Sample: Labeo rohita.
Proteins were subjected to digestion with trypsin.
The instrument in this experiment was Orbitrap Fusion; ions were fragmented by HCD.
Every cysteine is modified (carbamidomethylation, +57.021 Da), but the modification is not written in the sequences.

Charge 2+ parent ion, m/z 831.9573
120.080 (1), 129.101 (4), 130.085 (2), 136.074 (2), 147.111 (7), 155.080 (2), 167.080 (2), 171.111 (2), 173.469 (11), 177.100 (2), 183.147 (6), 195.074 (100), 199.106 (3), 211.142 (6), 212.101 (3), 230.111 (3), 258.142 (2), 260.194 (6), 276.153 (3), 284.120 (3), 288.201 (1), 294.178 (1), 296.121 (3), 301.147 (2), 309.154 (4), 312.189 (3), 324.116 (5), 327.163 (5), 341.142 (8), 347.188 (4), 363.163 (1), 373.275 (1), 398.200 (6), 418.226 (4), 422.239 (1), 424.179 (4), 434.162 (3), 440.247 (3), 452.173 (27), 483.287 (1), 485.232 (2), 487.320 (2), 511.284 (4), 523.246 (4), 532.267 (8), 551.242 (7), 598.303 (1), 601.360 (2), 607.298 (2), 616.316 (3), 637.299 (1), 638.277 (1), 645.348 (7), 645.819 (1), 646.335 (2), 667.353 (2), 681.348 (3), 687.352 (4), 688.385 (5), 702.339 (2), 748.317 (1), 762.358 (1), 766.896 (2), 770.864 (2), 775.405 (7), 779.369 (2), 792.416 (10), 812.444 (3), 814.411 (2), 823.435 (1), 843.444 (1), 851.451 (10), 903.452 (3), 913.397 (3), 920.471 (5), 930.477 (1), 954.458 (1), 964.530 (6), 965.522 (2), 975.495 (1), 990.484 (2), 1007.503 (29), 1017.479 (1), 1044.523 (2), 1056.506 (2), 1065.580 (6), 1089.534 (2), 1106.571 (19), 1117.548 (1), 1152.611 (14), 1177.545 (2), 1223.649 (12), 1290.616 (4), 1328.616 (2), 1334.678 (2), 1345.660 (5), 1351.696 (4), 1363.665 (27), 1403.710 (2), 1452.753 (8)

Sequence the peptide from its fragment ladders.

Taking the precursor at m/z 831.9573 with its charge of 2+, we get a neutral mass of 1661.900 Da.

Beginning at water plus a proton (19.018), read the y ions from the C-terminus:
y1 147.111: +128.093 = K
y2 260.194: +113.083 = L/I
y3 373.275: +113.081 = L/I
y4 487.320: +114.045 = N
y5 601.360: +114.040 = N
y6 688.385: +87.025 = S
y7 851.451: +163.066 = Y
y8 964.530: +113.079 = L/I
y9 1065.580: +101.050 = T
y10 1152.611: +87.031 = S
y11 1223.649: +71.038 = A
y12 1351.696: +128.047 = Q
y13 1452.753: +101.057 = T
Remainder from the last y ion to MH+: 210.15 = a gap, perhaps L/I + P

b ions read from the N-terminal end; the starting point is a proton (1.007):
b2 211.142: +210.135 = a gap, perhaps L/I + P
b3 312.189: +101.047 = T
b4 440.247: +128.058 = Q
b5 511.284: +71.037 = A
b(n) 812.444: +301.160 = an unresolved gap
b(n) 975.495: +163.051 = Y
b(n) 1290.616: +315.121 = a gap, perhaps E + W
b(n) 1403.710: +113.094 = L/I
Remaining mass between the last b ion and MH+ - H2O: 241.19 = a gap, perhaps K + L/I

Partial sequence: (210.135 Da)TQASTLYSNNLLK. L = Leu or Ile.

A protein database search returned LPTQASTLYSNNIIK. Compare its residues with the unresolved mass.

210.135 Da is LP, whose residues add up to 210.137.
Whole peptide: calculated 1661.899 Da, measured 1661.900.

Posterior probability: 99%
Labelled peaks: {"129.101": "y1-H2O", "130.085": "y1-NH3", "136.074": "Imm-Y", "147.111": "y1", "183.147": "a2", "211.142": "b2", "260.194": "y2", "294.178": "b3-H2O", "301.147": "int TQA", "309.154": "int PTQ-H2O", "312.189": "b3", "327.163": "int PTQ", "373.275": "y3", "398.200": "int PTQA", "422.239": "b4-H2O", "440.247": "b4", "483.287": "a5", "485.232": "int PTQAS", "487.320": "y4", "511.284": "b5", "601.360": "y5", "667.353": "y12-H2O²⁺", "681.348": "b7-H2O", "688.385": "y6", "766.896": "y14-NH3²⁺", "775.405": "y14²⁺", "812.444": "b8", "823.435": "precursor-NH3²⁺", "851.451": "y7", "964.530": "y8", "975.495": "b9", "1044.523": "b10-H2O", "1065.580": "y9", "1152.611": "y10", "1223.649": "y11", "1290.616": "b12", "1334.678": "y12-NH3", "1351.696": "y12", "1403.710": "b13", "1452.753": "y13"}